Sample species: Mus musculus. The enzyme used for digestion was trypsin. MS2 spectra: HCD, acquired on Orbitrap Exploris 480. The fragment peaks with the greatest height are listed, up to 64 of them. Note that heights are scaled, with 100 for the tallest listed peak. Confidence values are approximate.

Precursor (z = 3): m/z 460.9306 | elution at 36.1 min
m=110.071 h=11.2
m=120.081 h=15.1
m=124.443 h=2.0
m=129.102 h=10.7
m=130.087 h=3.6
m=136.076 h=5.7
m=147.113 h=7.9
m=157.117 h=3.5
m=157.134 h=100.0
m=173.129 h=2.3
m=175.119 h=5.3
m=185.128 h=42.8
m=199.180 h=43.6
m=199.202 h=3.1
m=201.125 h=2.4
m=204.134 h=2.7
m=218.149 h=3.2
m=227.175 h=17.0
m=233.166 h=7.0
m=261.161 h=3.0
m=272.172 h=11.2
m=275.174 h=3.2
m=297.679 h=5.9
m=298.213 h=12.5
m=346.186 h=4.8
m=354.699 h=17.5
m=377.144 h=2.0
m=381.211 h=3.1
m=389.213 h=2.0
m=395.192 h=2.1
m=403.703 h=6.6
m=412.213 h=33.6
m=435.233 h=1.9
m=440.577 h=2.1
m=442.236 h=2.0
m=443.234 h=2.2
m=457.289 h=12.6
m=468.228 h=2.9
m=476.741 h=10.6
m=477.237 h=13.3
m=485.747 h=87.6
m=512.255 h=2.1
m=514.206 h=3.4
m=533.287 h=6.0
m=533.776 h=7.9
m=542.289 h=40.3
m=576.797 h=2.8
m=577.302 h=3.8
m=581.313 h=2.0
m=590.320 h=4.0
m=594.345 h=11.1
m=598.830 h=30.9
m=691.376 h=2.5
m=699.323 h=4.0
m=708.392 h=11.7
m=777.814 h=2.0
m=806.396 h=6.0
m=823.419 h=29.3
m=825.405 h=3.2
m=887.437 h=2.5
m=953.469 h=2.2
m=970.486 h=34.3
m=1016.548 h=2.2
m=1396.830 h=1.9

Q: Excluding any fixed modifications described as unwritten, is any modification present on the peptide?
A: Yes, deamidation on N6.

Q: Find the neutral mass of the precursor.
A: It is 1379.770 Da, since (m/z − 1.00728) × 3 gives that value.

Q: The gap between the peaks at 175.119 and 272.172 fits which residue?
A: A residue mass of 97.053, that of proline (P), matches the observed gap of 97.053.

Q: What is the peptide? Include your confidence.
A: AILIFN[Deamidated]NHGKPR
Probability correct: 0.99

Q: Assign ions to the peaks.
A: [(157.134, "a2"), (485.747, "y8^2"), (199.180, "internal IL-28"), (185.128, "b2"), (542.289, "y9^2"), (970.486, "y8"), (412.213, "y7^2"), (598.830, "y10^2"), (823.419, "y7"), (354.699, "y6^2"), (227.175, "internal IL"), (120.081, "Imm-F"), (477.237, "y8-17^2"), (457.289, "y4"), (298.213, "b3"), (708.392, "y6"), (272.172, "y2"), (110.071, "Imm-H"), (594.345, "y5"), (533.776, "y9-17^2"), (233.166, "internal IF-28"), (403.703, "y7-17^2"), (806.396, "y7-17"), (297.679, "y5^2"), (175.119, "y1"), (346.186, "y6-17^2"), (590.320, "y10-17^2"), (514.206, "internal FN[Deamidated]NH"), (261.161, "internal IF"), (377.144, "internal FN[Deamidated]N")]

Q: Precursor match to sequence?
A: The theoretical m/z is 460.9297, which gives an error of +1.9 ppm.

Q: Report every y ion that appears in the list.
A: y1, y2, y4, y5, y6, y7, y8, y9 and y10.